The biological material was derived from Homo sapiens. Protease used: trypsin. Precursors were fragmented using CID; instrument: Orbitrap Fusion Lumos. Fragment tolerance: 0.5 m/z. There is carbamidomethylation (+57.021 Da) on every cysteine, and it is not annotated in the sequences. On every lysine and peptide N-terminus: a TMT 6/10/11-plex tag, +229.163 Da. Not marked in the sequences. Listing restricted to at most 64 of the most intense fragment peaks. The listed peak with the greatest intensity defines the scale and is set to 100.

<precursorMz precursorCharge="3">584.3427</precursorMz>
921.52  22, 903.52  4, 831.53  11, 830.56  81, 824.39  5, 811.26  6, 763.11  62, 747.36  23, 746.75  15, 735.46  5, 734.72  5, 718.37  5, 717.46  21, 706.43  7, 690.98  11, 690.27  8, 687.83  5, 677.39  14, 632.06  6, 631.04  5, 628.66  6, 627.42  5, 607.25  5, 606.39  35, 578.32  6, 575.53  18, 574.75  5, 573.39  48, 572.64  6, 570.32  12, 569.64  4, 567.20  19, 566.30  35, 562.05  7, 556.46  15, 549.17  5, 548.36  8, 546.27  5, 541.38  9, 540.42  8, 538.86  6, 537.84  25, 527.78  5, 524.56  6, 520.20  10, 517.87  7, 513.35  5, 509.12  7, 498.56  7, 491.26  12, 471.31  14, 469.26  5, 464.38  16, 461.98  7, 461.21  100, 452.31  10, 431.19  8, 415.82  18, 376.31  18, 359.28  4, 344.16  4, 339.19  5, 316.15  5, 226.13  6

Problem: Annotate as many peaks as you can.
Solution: {"y4²⁺": 339.19, "y1": 376.31, "b5²⁺": 415.82, "y6-H2O²⁺": 452.31, "y6²⁺": 461.21, "b6²⁺": 464.38, "b2": 471.31, "y2": 491.26, "y7²⁺": 517.87, "b7²⁺": 537.84, "b3": 570.32, "b8²⁺": 573.39, "y3": 606.39, "y3 isotope": 607.25, "b9²⁺": 631.04, "y4": 677.39, "b4": 717.46, "b4 isotope": 718.37, "y5": 824.39, "b5": 830.56, "b5 isotope": 831.53, "y6-H2O": 903.52, "y6": 921.52}

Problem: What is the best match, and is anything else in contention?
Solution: QLVFLPFADDK (0.99)

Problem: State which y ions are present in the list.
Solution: y1, y2, y3, y4, y5, y6 and y7.